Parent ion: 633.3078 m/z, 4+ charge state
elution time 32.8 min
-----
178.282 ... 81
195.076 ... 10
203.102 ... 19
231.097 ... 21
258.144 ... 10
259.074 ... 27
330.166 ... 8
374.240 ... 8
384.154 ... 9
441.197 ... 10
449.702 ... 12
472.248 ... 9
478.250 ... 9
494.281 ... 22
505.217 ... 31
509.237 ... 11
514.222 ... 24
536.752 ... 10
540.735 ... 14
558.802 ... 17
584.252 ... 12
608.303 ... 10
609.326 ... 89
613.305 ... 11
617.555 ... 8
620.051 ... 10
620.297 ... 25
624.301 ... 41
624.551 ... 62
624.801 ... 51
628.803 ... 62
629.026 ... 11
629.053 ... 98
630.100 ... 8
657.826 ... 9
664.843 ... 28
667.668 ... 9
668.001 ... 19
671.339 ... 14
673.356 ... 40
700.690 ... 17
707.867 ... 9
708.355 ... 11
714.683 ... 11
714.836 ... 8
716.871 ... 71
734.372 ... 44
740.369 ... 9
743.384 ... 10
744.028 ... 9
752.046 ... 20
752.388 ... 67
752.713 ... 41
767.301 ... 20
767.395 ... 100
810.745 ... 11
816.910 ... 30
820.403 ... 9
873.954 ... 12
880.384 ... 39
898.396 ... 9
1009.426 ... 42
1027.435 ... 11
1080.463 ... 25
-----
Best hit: EM[Oxidation]LEHELEASQTEGTRAEVVQK
Estimated confidence: highly likely, 90%
Modified residues: oxidation on M2
Calculated mass: 2529.2017 Da
Precursor error: +0.2 ppm
Explained intensity: 58%
Cleavages seen: 10 of 21
Taxon: Bacillus subtilis
Precursor neutral mass: 2529.202 Da
Marked peaks:
p-NH3⁴⁺ 629.053
y11²⁺ 609.326
y13²⁺ 716.871
y14²⁺ 752.388
p-H2O⁴⁺ 628.803
b8-H2O 1009.426
y12²⁺ 673.356
b7-H2O 880.384
b8-H2O²⁺ 505.217
y15²⁺ 816.910
y12-NH3²⁺ 664.843
b2-H2O 259.074
b9-H2O 1080.463
b8²⁺ 514.222
y9²⁺ 494.281
int. TE 231.097
b6-H2O 767.301
y20³⁺ 752.046
int. TE-CO 203.102
y10²⁺ 558.802
b9-H2O²⁺ 540.735
y18³⁺ 671.339
b10-H2O²⁺ 584.252
b7²⁺ 449.702
int. LEHE 509.237
y13-NH3²⁺ 708.355
b8 1027.435
y2-NH3 258.144
y14-H2O²⁺ 743.384
b6-H2O²⁺ 384.154
y13-H2O²⁺ 707.867
y13³⁺ 478.250
b7 898.396
y3 374.240

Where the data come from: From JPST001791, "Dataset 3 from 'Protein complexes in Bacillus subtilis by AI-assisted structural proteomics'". The biological material was derived from Bacillus subtilis subsp. subtilis str. 168. Experimental condition: strain: 168; material: cells, soluble proteome; treatment: in-cell crosslinking with DSSO; extract: crosslinked peptides enriched by cation exchange and size exclusion chromatography. Digestion enzyme: trypsin. Instrument: Orbitrap Fusion Lumos.